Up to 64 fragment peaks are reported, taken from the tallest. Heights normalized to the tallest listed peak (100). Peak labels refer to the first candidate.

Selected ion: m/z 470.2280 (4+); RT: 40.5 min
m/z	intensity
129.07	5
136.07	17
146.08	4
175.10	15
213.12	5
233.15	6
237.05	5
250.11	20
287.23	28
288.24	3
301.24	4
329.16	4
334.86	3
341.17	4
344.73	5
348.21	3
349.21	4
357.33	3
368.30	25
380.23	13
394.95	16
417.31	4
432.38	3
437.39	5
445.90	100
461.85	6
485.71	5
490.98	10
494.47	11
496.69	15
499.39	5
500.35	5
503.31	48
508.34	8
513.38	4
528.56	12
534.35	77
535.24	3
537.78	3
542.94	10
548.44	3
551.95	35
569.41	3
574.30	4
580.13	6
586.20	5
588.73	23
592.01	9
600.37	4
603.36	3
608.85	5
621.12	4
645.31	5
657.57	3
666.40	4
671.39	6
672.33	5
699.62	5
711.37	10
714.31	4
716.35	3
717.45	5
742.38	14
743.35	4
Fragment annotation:
175.10	y1 +R
417.31	y3 +LE
445.90	y7²⁺
503.31	y8²⁺ +D
551.95	y9²⁺ +P
368.30	y9³⁺
608.85	y10²⁺ +N
666.40	y11²⁺ +D
496.69	y12³⁺ +R
534.35	y13³⁺ +L
588.73	y14³⁺ +Y
742.38	y6-NH3
542.94	y9-H2O²⁺
250.11	a2
287.23	y4²⁺ or y2-NH3
494.47	y8-H2O²⁺ or b8²⁺
136.07	Y immonium
743.35	y6-NH3+i
Call: NYLRDNPDMADRLER 99%
Calculated monoisotopic mass: 1876.8850 Da | Share of listed intensity explained: 65% | Backbone bonds with an ion: 10 of 14 | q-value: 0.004 | Measured neutral mass: 1876.883 Da | Order not shown by the fragments: M9-R12, L13-E14

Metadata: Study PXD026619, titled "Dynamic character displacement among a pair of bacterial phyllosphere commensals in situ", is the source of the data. The study's record names Rhizobium sp. Leaf68 and Sphingomonas sp. Leaf257. Two leaf commensal bacteria, Sphingomonas Leaf257 and Rhizobium Leaf68, were recovered from Arabidopsis phyllosphere after mono- or co-colonization and their proteomes compared. Growth on agar served as a reference to in planta conditions. The aim was to test whether co-occurrence shifts proteome allocation. The proteins underwent trypsin digestion. Mass spectrometer Orbitrap Fusion, fragmentation HCD. Fragments were measured at unit resolution, so match them within 0.5 m/z.